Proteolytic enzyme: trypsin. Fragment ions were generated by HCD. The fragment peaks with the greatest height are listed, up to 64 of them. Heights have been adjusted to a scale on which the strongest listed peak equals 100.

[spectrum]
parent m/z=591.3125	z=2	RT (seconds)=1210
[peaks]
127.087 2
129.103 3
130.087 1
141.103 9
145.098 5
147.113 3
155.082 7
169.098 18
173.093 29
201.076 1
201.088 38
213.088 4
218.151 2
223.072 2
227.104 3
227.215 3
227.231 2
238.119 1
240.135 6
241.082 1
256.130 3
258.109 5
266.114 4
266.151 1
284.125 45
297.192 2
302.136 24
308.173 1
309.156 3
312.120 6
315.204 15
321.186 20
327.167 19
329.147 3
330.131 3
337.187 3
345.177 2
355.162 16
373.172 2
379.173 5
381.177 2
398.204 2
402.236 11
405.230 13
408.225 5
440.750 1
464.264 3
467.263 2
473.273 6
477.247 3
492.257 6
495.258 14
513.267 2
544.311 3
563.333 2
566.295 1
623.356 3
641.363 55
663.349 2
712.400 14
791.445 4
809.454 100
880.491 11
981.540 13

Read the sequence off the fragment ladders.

Precursor record: m/z 591.3125 | charge 2+ | neutral mass 1180.610 Da.

y fragments, read from the C-terminus, starting with one water and one proton (19.018):
y1 147.113: +128.095 = K
y2 218.151: +71.038 = A
y3 315.204: +97.053 = P
y4 402.236: +87.032 = S
y5 473.273: +71.037 = A
y6 544.311: +71.038 = A
y7 641.363: +97.052 = P
y8 712.400: +71.037 = A
y9 809.454: +97.054 = P
y10 880.491: +71.037 = A
y11 981.540: +101.049 = T
MH+ exceeds the last y ion by 200.08, corresponding to maybe A + E, or C + P; order not shown

b series (read from the N-terminus; start 1.007, a proton):
b2 201.088: +200.081 = maybe A + E, or C + P; order not shown
b3 302.136: +101.048 = T
b4 373.172: +71.036 = A

These steps get as far as {200.081}TAPAPAASPAK, leaving the gaps open.

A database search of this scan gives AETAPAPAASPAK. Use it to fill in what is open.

- AE: calculated 200.080, observed 200.081
Its calculated mass is 1180.609 Da, and the precursor gives 1180.610.

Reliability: 99%
Ions assigned: y1-18 129.103, y1-17 130.087, int AP-28 141.103, y1 147.113, int AP 169.098, a2 173.093, b2 201.088, y2 218.151, int ASP-18 238.119, int APA 240.135, int ASP 256.130, int PAP 266.151, b3-18 284.125, y3-18 297.192, b3 302.136, y3 315.204, y7^2+ 321.186, int PAAS 327.167, int APAP 337.187, a4 345.177, b4-18 355.162, b4 373.172, y4 402.236, y9^2+ 405.230, int PAPAA 408.225, y10^2+ 440.750, y5 473.273, int PAPAAS 495.258, y6 544.311, y7-18 623.356, y7 641.363, y8 712.400, y9-18 791.445, y9 809.454, y10 880.491, y11 981.540